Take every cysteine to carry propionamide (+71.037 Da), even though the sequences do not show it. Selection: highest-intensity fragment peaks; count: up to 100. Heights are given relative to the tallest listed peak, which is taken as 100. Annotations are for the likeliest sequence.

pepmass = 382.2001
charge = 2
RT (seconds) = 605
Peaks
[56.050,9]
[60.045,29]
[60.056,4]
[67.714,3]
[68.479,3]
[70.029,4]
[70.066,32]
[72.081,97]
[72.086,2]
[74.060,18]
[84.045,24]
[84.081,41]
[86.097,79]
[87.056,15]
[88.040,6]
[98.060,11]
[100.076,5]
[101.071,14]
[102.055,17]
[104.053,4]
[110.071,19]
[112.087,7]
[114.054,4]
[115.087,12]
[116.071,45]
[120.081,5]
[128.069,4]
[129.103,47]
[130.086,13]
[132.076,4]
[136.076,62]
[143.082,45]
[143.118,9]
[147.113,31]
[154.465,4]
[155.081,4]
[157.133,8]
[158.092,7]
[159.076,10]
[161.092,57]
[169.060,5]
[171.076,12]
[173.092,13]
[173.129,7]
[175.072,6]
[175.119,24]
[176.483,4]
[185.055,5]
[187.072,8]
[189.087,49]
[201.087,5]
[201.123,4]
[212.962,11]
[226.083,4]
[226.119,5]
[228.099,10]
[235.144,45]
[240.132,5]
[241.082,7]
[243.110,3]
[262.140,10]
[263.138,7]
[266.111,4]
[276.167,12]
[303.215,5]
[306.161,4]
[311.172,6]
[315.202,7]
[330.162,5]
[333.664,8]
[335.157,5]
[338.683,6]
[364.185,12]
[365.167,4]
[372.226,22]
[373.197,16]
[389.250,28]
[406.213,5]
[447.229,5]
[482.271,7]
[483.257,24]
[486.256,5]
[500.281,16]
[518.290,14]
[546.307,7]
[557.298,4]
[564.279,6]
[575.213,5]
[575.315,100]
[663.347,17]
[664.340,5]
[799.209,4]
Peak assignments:
175.119  y1
276.167  y2
389.250  y3
518.290  y4
575.315  y5
338.683  y6++
189.087  b2
158.092  y1-NH3
372.226  y3-NH3
500.281  y4-H2O
171.076  b2-H2O
228.099  b3-H2O
60.045  a1
161.092  a2
373.197  prec-H2O++
74.060  imm. T
84.045  imm. E-H2O
86.097  imm. L/I
102.055  imm. E
112.087  imm. R-NH3
Top hit: STGELTR
Confidence: high, 99%
Formula: C30H54N10O13
Theoretical neutral mass: 762.3872 Da
Error: -2.0 ppm
Bond coverage: 6 of 6
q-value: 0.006
Protein match: Proline dehydrogenase (PRODH2, F1MZH9)
Observed mass: 762.386 Da

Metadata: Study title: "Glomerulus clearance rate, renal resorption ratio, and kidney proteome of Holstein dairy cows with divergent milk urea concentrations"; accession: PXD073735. The specimen is from Bos taurus. Conditions of this sample: strain: German Holstein; material: kidney cortex and medulla; medium: total mixed ration, 15% crude protein. Protease: trypsin. Spectra from Q Exactive HF.